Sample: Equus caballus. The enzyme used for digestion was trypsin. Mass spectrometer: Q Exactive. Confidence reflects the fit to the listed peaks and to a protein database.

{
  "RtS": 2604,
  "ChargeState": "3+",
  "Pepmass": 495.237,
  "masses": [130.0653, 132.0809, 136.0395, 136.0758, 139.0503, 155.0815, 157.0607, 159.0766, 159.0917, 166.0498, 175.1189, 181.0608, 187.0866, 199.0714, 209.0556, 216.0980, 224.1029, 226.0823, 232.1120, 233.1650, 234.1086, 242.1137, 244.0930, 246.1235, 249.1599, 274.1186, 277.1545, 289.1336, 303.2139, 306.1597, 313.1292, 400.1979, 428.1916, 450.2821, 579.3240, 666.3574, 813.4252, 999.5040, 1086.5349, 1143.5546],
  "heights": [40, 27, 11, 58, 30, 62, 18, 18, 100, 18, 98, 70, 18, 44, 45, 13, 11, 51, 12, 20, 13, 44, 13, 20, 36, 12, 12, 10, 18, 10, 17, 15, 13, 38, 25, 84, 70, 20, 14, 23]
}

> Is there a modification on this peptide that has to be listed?
No modifications to list.

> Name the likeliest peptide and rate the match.
ENPGSWFSEFKR
Confidence in the match: 99%
Other possibilities: none in contention

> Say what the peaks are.
imm. W: 159.0917
y1: 175.1189
y5: 666.3574
y6: 813.4252
PG internal: 155.0815
b2-H2O: 226.0823
PGS internal: 242.1137
y3: 450.2821
y4: 579.3240
y9: 1143.5546
SW-CO internal: 246.1235
y7: 999.5040
y2: 303.2139
y8: 1086.5349
a2: 216.0980
b2: 244.0930
PGSW internal: 428.1916
SW internal: 274.1186
PGS-H2O internal: 224.1029